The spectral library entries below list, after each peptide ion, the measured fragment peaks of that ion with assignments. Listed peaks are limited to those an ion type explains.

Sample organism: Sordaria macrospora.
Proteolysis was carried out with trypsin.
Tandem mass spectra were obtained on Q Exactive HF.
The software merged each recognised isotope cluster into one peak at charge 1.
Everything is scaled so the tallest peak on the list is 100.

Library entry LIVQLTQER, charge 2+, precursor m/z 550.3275
mz=86.097 int=83 (imm. L/I)
mz=101.072 int=3 (imm. Q)
mz=102.055 int=2 (imm. E)
mz=175.120 int=17 (y(1))
mz=185.165 int=13 (int. IV-CO)
mz=197.129 int=2 (int. LT-H2O)
mz=199.181 int=100 (a(2))
mz=213.160 int=5 (int. IV)
mz=214.154 int=1 (int. QL-CO)
mz=215.140 int=2 (int. LT)
mz=227.176 int=68 (b(2))
mz=228.135 int=28 (int. VQ)
mz=242.150 int=3 (int. QL)
mz=267.138 int=2 (y(4)^2+)
mz=304.161 int=5 (y(2))
mz=326.243 int=6 (b(3))
mz=341.218 int=5 (int. IVQ)
mz=387.707 int=1 (y(6)^2+)
mz=432.220 int=7 (y(3))
mz=516.245 int=2 (y(4)-NH3)
mz=533.269 int=36 (y(4))
mz=629.327 int=1 (y(5)-NH3)
mz=646.353 int=59 (y(5))
mz=756.401 int=16 (y(6)-H2O)
mz=757.389 int=13 (y(6)-NH3)
mz=774.412 int=55 (y(6))
mz=873.480 int=87 (y(7))
mz=986.560 int=5 (y(8))
Assignment confidence: secure, 99%

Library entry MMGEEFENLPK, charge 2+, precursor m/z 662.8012
mz=104.053 int=64 (imm. M)
mz=120.081 int=27 (imm. F)
mz=129.103 int=38 (y(1)-H2O)
mz=130.087 int=10 (y(1)-NH3)
mz=147.113 int=27 (y(1))
mz=226.156 int=11 (y(2)-H2O)
mz=235.094 int=100 (a(2))
mz=244.166 int=67 (y(2))
mz=263.089 int=34 (b(2))
mz=316.114 int=10 (int. GEE)
mz=318.112 int=10 (int. MGE)
mz=320.111 int=16 (b(3))
mz=357.252 int=12 (y(3))
mz=391.161 int=11 (int. FEN)
mz=471.295 int=13 (y(4))
mz=600.339 int=14 (y(5))
mz=747.407 int=26 (y(6))
mz=876.451 int=22 (y(7))
mz=1005.498 int=7 (y(8))
mz=1062.511 int=84 (y(9))
mz=1193.550 int=10 (y(10))
Assignment confidence: secure, 99%

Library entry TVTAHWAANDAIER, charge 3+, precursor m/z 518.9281
mz=110.072 int=33 (imm. H)
mz=159.092 int=11 (imm. W)
mz=173.129 int=100 (a(2))
mz=175.119 int=26 (y(1))
mz=201.124 int=20 (b(2))
mz=209.104 int=5 (int. AH)
mz=209.129 int=4 (y(3)^2+)
mz=292.141 int=5 (int. TAH-H2O)
mz=296.150 int=8 (int. HW-CO)
mz=304.162 int=9 (y(2))
mz=310.151 int=33 (int. TAH)
mz=324.143 int=9 (int. HW)
mz=417.246 int=12 (y(3))
mz=488.284 int=27 (y(4))
mz=496.235 int=7 (int. TAHW)
mz=603.312 int=14 (y(5))
mz=717.352 int=12 (y(6))
mz=788.392 int=18 (y(7))
mz=859.429 int=42 (y(8))
mz=1028.483 int=5 (y(9)-NH3)
mz=1045.507 int=41 (y(9))
mz=1182.569 int=25 (y(10))
mz=1354.652 int=11 (y(12))
Assignment confidence: secure, 99%

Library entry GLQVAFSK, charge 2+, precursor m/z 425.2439
mz=60.045 int=6 (imm. S)
mz=72.082 int=25 (imm. V)
mz=84.045 int=11 (imm. Q-NH3)
mz=84.081 int=11 (imm. K-NH3)
mz=86.097 int=67 (imm. L/I)
mz=101.072 int=34 (imm. Q)
mz=120.081 int=39 (imm. F)
mz=129.103 int=16 (y(1)-H2O)
mz=130.087 int=6 (y(1)-NH3)
mz=143.118 int=100 (a(2))
mz=147.113 int=16 (y(1))
mz=171.113 int=30 (b(2))
mz=200.140 int=5 (int. QV-CO)
mz=216.135 int=7 (y(2)-H2O)
mz=228.135 int=5 (int. QV)
mz=234.146 int=30 (y(2))
mz=235.108 int=3 (int. FS)
mz=271.177 int=4 (a(3))
mz=281.162 int=4 (b(3)-H2O)
mz=282.146 int=3 (b(3)-NH3)
mz=299.172 int=11 (b(3))
mz=381.214 int=20 (y(3))
mz=452.252 int=25 (y(4))
mz=551.321 int=20 (y(5))
mz=661.367 int=29 (y(6)-H2O)
mz=662.353 int=15 (y(6)-NH3)
mz=679.377 int=12 (y(6))
Assignment confidence: secure, 99%